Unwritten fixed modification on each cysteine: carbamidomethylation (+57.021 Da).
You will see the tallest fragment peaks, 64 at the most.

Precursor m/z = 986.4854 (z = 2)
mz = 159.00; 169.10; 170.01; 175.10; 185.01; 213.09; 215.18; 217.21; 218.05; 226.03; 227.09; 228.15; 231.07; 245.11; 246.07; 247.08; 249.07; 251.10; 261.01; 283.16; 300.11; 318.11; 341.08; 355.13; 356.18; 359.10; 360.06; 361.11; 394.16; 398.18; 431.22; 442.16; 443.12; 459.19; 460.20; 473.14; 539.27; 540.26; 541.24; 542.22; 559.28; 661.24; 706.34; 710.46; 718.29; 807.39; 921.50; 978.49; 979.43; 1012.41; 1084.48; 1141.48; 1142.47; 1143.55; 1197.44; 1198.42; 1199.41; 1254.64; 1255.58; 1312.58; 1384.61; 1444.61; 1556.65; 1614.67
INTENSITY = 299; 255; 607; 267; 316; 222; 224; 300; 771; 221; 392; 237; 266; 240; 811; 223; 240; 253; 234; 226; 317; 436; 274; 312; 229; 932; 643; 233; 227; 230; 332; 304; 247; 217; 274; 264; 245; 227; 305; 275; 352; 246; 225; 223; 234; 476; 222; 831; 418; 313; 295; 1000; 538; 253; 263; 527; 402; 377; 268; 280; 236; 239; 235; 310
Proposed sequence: NMLTEELYGNTFQLYK[Label:13C(6)15N(2)]
ID confidence: 0.99
Modified residues: a heavy SILAC label on K16; Elemental formula: C83[13C]6H134N18[15N]2O28S; Error: +1.2 ppm; Matched intensity: 44%; Backbone bonds with an ion: 12 of 15; Organism: Homo sapiens; Measured neutral mass: 1970.956 Da; Stretches of unproven order: N1-M2, Y15-K16
Peak labels: 218.05 (a_2); 246.07 (b_2); 300.11 (y_2-H2O); 318.11 (y_2); 341.08 (b_3-H2O); 359.10 (b_3); 431.22 (y_3); 442.16 (b_4-H2O); 460.20 (b_4); 541.24 (y_4-H2O); 559.28 (y_4); 706.34 (y_5); 718.29 (b_6); 807.39 (y_6); 921.50 (y_7); 978.49 (y_8); 979.43 (y_8+i); 1141.48 (y_9); 1142.47 (y_9+i); 1254.64 (y_10); 1255.58 (y_10+i)

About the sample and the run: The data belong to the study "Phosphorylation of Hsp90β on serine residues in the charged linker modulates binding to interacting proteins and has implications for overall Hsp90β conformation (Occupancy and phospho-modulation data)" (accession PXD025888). The specimen is from Homo sapiens. The peptides were measured on Orbitrap Fusion. MS2 resolution: low (0.5 m/z tolerance).